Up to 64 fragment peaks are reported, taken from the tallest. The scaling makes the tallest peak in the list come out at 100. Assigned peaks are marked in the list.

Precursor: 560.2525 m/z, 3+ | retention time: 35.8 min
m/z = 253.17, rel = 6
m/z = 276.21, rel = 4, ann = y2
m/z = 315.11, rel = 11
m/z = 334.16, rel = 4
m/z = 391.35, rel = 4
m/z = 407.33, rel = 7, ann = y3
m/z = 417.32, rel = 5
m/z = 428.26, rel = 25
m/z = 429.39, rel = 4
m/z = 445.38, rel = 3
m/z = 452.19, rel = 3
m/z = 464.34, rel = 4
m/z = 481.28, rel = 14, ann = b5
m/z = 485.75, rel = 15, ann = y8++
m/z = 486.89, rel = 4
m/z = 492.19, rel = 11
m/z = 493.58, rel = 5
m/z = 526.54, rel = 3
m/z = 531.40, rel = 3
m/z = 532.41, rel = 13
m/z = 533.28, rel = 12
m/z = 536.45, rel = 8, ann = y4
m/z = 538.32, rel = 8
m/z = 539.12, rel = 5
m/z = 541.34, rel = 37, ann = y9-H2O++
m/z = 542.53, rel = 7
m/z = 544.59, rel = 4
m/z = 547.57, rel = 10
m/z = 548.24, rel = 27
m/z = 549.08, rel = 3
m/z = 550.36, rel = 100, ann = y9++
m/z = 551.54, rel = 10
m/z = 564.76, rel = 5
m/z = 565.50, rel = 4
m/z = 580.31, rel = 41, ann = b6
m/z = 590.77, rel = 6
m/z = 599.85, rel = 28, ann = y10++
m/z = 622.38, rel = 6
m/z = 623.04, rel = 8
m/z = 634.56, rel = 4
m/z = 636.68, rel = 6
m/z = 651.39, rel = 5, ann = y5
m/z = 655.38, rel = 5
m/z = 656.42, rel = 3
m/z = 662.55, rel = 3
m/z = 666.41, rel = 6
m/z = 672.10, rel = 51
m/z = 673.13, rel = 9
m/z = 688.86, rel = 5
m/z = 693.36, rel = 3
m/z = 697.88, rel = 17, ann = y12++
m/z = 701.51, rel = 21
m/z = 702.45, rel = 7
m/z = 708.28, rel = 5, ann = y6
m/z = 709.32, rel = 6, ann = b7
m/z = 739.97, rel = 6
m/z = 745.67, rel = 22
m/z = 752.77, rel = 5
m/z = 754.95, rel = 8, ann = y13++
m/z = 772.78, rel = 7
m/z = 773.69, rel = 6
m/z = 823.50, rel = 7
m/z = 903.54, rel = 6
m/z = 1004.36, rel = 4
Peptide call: VANPVVEM(+15.99)DGDEMTR - almost certain
Formula: C67H111N19O27S2 | Error: +1.1 ppm | Matched intensity: 42% | Cleavages seen: 10 of 14 | Precursor neutral mass: 1677.736 Da | Residues whose order the peaks leave open: V1-A2, P4-V5, M8-D9, T14-R15

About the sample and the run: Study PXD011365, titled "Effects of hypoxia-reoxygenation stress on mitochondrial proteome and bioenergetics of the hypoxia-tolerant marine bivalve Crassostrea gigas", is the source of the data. The sample material stems from Magallana gigas. Gill mitochondria isolated; total proteins separated by 1D PAGE and in-gel trypsin digested (LTQ Orbitrap Classic), or phosphoproteins enriched with Pro-Q Diamond, short 1D PAGE cleanup, in-gel digestion, StageTips; C18 nanoLC, data-dependent CID MS/MS on LTQ Orbitrap Velos. The sample: material: gill mitochondria. Digested with trypsin. How were the ions fragmented? By CID. Fragments were measured at unit resolution, so match them within 0.5 m/z.